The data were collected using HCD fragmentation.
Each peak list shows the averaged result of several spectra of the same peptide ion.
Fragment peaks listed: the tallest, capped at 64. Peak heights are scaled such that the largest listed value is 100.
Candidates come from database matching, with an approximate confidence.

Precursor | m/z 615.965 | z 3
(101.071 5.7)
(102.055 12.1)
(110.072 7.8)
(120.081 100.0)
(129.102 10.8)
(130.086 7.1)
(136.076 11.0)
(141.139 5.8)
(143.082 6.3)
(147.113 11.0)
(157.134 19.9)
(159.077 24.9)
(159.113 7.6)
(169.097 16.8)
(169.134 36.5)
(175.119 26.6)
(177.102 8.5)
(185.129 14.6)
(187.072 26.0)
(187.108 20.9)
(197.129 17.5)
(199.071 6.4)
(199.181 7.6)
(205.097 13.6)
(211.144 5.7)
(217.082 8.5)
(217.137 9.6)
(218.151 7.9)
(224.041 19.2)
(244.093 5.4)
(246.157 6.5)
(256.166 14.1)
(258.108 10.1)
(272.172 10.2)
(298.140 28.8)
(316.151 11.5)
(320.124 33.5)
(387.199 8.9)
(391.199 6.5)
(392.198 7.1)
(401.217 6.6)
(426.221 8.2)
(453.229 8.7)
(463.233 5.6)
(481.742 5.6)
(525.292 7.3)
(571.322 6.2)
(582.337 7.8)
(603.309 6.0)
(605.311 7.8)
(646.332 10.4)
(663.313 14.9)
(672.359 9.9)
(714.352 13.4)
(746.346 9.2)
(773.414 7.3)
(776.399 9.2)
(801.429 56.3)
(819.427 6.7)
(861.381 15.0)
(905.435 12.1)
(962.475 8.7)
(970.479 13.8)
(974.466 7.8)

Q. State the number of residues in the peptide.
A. Number of residues: 18.

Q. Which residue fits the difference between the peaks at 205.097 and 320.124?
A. The gap amounts to 115.027; the matching residue is aspartate (D) at residue mass 115.027.

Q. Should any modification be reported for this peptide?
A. Affirmative: propionamide on K18.

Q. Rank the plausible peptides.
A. FGDVGADTLGHIAEACAK(pam) (0.99)

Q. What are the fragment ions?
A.
mz,ion
102.055,immonium E
110.072,immonium H
120.081,immonium F
177.102,a2
205.097,b2
218.151,y1
244.093,internal GAD
320.124,b3
392.198,y3
463.233,y4
663.313,y6
714.352,y14^2+
776.399,y7
970.479,y9

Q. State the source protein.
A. Phosphopentomutase (deoB, P0A6K6), residues 23 to 40.

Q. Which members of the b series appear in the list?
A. b2 and b3.

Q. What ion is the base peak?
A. m/z 120.081, ion immonium F, the immonium ion of phenylalanine.

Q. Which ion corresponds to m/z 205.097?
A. The peak at m/z 205.097 is the ion b2, which here means the first 2 residues (FG), charge 1+.